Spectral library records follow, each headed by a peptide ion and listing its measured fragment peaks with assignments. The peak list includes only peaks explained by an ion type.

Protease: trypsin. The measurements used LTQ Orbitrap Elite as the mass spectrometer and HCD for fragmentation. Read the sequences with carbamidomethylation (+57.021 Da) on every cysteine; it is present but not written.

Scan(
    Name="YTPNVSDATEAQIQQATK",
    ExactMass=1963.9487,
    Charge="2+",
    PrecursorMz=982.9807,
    mz=[136.076, 212.104, 237.125, 311.173, 319.198, 447.254, 575.314, 850.926, 887.489, 1117.594, 1118.594, 1303.639, 1390.700, 1489.755],
    height=[16, 45, 20, 48, 20, 28, 32, 100, 31, 24, 24, 31, 60, 23],
    ion=["imm Y", "int. PN", "a2", "int. PNV", "y3", "y4", "y5", "y16++", "y8", "y10", "y10 isotope", "y12", "y13", "y14"]
)
ID confidence: 0.99